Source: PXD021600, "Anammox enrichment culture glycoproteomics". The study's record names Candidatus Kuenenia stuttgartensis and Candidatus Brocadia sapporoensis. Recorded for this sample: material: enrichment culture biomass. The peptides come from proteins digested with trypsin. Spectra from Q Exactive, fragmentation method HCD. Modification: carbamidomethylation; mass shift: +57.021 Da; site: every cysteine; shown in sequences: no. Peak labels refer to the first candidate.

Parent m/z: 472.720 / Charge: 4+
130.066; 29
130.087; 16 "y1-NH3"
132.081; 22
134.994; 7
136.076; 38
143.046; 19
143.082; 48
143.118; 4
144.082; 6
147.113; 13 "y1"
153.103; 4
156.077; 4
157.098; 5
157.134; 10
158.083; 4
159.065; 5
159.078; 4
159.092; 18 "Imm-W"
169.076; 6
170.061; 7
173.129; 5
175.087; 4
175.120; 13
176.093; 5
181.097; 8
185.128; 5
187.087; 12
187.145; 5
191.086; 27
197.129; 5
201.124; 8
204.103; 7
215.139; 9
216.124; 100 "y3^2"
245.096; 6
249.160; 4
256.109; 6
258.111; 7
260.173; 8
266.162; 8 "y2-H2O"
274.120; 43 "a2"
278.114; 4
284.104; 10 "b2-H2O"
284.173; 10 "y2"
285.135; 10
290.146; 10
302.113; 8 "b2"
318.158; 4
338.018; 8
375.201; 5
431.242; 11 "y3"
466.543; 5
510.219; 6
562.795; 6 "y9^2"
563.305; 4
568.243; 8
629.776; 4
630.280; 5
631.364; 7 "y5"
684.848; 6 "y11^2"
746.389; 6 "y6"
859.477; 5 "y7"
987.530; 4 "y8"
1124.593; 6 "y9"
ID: DWSMPM(ox)HQLDSLFHK
How sure: 85%
Also possible: DWSM(ox)PMHQLDSLFHK (confidence 10%)
Localization is not certain.
Mods: oxidation on M6
Calculated mass: 1886.8444 Da
Explained intensity: 39%
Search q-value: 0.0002
Observed mass: 1886.851 Da